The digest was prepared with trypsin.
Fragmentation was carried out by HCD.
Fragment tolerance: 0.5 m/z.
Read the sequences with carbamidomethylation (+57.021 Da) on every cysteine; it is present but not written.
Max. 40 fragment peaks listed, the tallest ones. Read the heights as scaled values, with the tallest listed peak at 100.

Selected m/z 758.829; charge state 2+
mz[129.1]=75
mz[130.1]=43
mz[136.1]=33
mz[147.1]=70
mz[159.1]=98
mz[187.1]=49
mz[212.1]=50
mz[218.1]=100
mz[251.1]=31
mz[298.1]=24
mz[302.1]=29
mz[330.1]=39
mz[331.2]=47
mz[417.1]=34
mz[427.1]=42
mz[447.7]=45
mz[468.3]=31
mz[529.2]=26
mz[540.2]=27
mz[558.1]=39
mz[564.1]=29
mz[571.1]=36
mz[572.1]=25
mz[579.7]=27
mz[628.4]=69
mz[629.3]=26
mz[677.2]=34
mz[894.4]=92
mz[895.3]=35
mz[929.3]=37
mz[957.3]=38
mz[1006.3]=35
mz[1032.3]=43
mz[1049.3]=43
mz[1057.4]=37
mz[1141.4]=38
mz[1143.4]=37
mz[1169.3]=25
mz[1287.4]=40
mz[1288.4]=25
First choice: (carb)-SVDDYHECHLAK (0.25)
Annotated peaks: 218.1: y2, 894.4: y7, 129.1: y1-H2O, 147.1: y1, 628.4: y5, 212.1: b2-H2O, 331.2: y3, 447.7: y7++, 1049.3: b8, 1287.4: y10, 1057.4: y8, 895.3: y7 isotope, 136.1: immonium Y, 468.3: y4, 629.3: y5 isotope, 529.2: y8++, 1169.3: b9-NH3, 1288.4: y10 isotope